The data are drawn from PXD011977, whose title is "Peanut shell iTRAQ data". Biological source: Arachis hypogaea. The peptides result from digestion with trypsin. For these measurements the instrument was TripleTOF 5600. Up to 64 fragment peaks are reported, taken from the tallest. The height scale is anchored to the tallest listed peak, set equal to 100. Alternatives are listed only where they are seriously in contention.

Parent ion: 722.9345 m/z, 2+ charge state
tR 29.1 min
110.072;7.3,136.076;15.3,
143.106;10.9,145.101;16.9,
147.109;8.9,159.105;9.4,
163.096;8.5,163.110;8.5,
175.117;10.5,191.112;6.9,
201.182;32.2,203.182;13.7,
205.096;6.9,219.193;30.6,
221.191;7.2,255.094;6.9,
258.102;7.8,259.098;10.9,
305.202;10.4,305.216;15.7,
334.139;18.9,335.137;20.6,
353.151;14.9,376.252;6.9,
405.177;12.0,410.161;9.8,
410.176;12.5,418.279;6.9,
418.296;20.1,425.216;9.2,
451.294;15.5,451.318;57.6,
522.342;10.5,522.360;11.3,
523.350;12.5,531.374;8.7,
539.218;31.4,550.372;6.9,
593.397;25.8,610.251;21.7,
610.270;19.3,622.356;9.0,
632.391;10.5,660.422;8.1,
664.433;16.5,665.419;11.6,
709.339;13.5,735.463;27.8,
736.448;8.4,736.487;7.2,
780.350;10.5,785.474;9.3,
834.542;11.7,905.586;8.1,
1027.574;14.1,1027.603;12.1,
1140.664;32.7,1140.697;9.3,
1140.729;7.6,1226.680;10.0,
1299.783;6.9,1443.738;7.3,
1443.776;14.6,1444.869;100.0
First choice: (itraq8)-LLELQIQQR
Confidence in the match: weak
Other possibilities: (itraq8)-LSLSM(ox)AAK(itraq8) [very weak]
The fragments do not clearly separate these candidates.
Annotated peaks (best match):
110.072;7.3 unassigned,136.076;15.3 unassigned,
143.106;10.9 unassigned,145.101;16.9 unassigned,
147.109;8.9 unassigned,159.105;9.4 unassigned,
163.096;8.5 unassigned,163.110;8.5 unassigned,
175.117;10.5 y1,191.112;6.9 unassigned,
201.182;32.2 unassigned,203.182;13.7 unassigned,
205.096;6.9 unassigned,219.193;30.6 unassigned,
221.191;7.2 unassigned,255.094;6.9 unassigned,
258.102;7.8 unassigned,259.098;10.9 unassigned,
305.202;10.4 unassigned,305.216;15.7 unassigned,
334.139;18.9 unassigned,335.137;20.6 unassigned,
353.151;14.9 unassigned,376.252;6.9 unassigned,
405.177;12.0 unassigned,410.161;9.8 unassigned,
410.176;12.5 unassigned,418.279;6.9 unassigned,
418.296;20.1 b1,425.216;9.2 unassigned,
451.294;15.5 unassigned,451.318;57.6 unassigned,
522.342;10.5 unassigned,522.360;11.3 unassigned,
523.350;12.5 unassigned,531.374;8.7 b2,
539.218;31.4 unassigned,550.372;6.9 unassigned,
593.397;25.8 unassigned,610.251;21.7 unassigned,
610.270;19.3 unassigned,622.356;9.0 unassigned,
632.391;10.5 unassigned,660.422;8.1 b3,
664.433;16.5 unassigned,665.419;11.6 unassigned,
709.339;13.5 unassigned,735.463;27.8 unassigned,
736.448;8.4 unassigned,736.487;7.2 unassigned,
780.350;10.5 unassigned,785.474;9.3 y6,
834.542;11.7 unassigned,905.586;8.1 unassigned,
1027.574;14.1 unassigned,1027.603;12.1 y8,
1140.664;32.7 unassigned,1140.697;9.3 unassigned,
1140.729;7.6 unassigned,1226.680;10.0 unassigned,
1299.783;6.9 unassigned,1443.738;7.3 unassigned,
1443.776;14.6 unassigned,1444.869;100.0 prec